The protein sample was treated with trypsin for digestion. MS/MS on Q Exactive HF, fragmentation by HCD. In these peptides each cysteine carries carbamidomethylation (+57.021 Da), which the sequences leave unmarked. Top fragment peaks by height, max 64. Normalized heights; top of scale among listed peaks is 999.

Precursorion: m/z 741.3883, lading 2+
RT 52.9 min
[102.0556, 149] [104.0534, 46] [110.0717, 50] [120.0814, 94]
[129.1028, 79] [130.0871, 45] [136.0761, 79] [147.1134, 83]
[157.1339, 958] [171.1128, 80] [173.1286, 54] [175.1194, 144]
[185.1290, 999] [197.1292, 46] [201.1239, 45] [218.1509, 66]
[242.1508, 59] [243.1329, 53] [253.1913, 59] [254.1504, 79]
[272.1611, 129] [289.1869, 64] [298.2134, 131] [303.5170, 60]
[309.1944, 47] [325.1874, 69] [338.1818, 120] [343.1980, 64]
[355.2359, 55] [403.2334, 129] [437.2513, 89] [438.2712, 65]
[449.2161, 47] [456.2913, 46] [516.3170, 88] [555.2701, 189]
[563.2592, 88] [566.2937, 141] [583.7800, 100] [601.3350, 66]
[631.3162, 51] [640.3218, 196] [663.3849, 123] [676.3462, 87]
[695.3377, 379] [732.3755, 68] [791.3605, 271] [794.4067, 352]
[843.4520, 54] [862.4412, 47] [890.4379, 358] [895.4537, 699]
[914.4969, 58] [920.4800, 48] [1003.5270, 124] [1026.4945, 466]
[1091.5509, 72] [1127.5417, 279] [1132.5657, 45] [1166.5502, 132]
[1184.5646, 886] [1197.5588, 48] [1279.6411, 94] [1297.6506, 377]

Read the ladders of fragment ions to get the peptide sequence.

Precursor at m/z 741.3883 and 2+, hence neutral mass 1480.762 Da.

The y series goes from the C-terminus, and its starting value is water plus a proton (19.018):
y1 175.1194: +156.1016 = R
y2 338.1818: +163.0624 = Y
y3 437.2513: +99.0695 = V
y4 566.2937: +129.0424 = E
y5 695.3377: +129.0440 = E
y6 794.4067: +99.0690 = V
y7 895.4537: +101.0470 = T
y8 1026.4945: +131.0408 = M
y9 1127.5417: +101.0472 = T
y10 1184.5646: +57.0229 = G
y11 1297.6506: +113.0860 = L/I
End of the y ladder to MH+: 184.12 = perhaps A + L/I (order unknown)

b series, N-terminal end first, starting from the mass of a proton (1.007):
b2 185.1290: +184.1217 = perhaps A + L/I (order unknown)
b3 298.2134: +113.0844 = L/I
b4 355.2359: +57.0225 = G

Together the steps give [184.1217 Da]LGTMTVEEVYR, with each open stretch written as its mass. L = Leu or Ile.

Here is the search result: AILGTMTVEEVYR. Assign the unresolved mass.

AI accounts for the 184.1217 gap (calc. 184.121).
The whole peptide comes to 1480.760 Da, against 1480.762 measured.

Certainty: 99%
Fragment matches:
175.1194  y1
338.1818  y2
437.2513  y3
566.2937  y4
695.3377  y5
794.4067  y6
895.4537  y7
1026.4945  y8
1127.5417  y9
1184.5646  y10
1297.6506  y11
185.1290  b2
298.2134  b3
355.2359  b4
555.2701  y9-H2O^2
1166.5502  y10-H2O
583.7800  y10-H2O^2
1279.6411  y11-H2O
640.3218  y11-H2O^2
438.2712  b5-H2O
157.1339  a2
171.1128  internal-LG
173.1286  internal-TV-CO
201.1239  internal-TV
254.1504  internal-LGT-H2O
272.1611  internal-LGT
102.0556  imm. E
104.0534  imm. M
136.0761  imm. Y